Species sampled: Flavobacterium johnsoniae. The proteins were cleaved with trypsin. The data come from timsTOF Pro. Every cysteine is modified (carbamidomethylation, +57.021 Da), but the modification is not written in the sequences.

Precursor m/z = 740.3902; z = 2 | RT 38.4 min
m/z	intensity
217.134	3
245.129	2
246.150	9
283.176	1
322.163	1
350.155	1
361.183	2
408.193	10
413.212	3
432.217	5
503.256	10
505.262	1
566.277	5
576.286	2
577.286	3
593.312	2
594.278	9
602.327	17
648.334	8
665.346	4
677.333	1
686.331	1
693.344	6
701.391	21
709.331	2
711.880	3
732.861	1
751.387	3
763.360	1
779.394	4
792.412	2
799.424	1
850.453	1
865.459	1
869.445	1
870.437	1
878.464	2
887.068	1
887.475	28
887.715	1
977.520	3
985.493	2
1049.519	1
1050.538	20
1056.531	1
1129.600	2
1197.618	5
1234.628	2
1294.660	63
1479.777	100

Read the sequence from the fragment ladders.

The precursor at m/z 740.3902, charge 2+, has a neutral mass of 1478.766 Da.

The y series goes from the C-terminus, and its starting value is water plus a proton (19.018):
y? 361.183: +342.165 = tentatively R + W, order unknown
y? 432.217: +71.034 = A
y? 503.256: +71.039 = A
y? 602.327: +99.071 = V
y? 701.391: +99.064 = V
y? 887.475: +186.084 = W
y? 1050.538: +163.063 = Y
y? 1197.618: +147.080 = F
y? 1294.660: +97.042 = P
Mass difference, last y ion to MH+: 185.11 = tentatively G + K, order unknown

b ladder, starting at 1.007 for a proton, read from the N-terminus:
b? 283.176: +282.169 = an unresolved gap
b? 593.312: +310.136 = tentatively F + Y, order unknown
b? 779.394: +186.082 = W
b? 878.464: +99.070 = V
b? 977.520: +99.056 = V
b? 1234.628: +257.108 = tentatively A + W, or E + Q, order unknown
From the last b ion to the whole peptide (MH+, less water): 227.13 = tentatively A + R, or L/I + N, or Q + V, order unknown

Joining the ladders at b 1234.628 and y 361.183: 115.03 = D

That gives <185.11>PFYWVVAAD<227.13>; these steps do not settle the rest.

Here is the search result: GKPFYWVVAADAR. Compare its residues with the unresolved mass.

Gap 185.11 -> GK (185.116)
Gap 227.13 -> AR (227.138)
The peptide's calculated mass is 1478.767 Da.

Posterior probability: 99%
Peak assignments:
ion	m/z
precursor	1479.777
y11	1294.660
y8	887.475
y7	701.391
y9	1050.538
y6	602.327
internal PFY	408.193
y5	503.256
internal PFYWV	693.344
y10	1197.618
y4	432.217
b6	779.394
y12^2	711.880
b8	977.520
internal PF-CO	217.134
b4-NH3	413.212
y3	361.183
b7	878.464
b11	1234.628
internal PFYWVV	792.412
b5-NH3	576.286
b5	593.312
internal PF	245.129
b3	283.176
y8-NH3	870.437